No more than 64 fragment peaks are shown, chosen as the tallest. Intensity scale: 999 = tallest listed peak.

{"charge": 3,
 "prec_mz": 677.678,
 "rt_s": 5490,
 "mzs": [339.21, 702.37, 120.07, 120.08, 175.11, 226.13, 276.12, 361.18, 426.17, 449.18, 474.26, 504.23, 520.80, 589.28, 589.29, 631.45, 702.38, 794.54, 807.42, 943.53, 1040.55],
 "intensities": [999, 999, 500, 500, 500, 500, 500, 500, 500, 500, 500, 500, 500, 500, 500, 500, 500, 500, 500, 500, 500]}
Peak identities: y3 = 361.18, int DYF = 426.17, y4 = 474.26, y9++ = 520.80, y5 = 589.29, y6 = 702.38, y8 = 943.53, y9 = 1040.55
Suggested sequence: LTYTSDYFPQLLDLGER
Certainty: 90%
Modifications: none
Formula: C93H139N21O30
Monoisotopic mass: 2029.9997 Da
Cleavages seen: 6 of 16
From protein: glutamate--tRNA ligase (CHLRE_11g467547v5, A8JF35)
Protein positions: 302-318

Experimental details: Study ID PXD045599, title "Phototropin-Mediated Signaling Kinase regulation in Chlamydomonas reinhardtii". The sample derives from Chlamydomonas reinhardtii. The peptides result from digestion with trypsin. The instrument was TripleTOF 5600.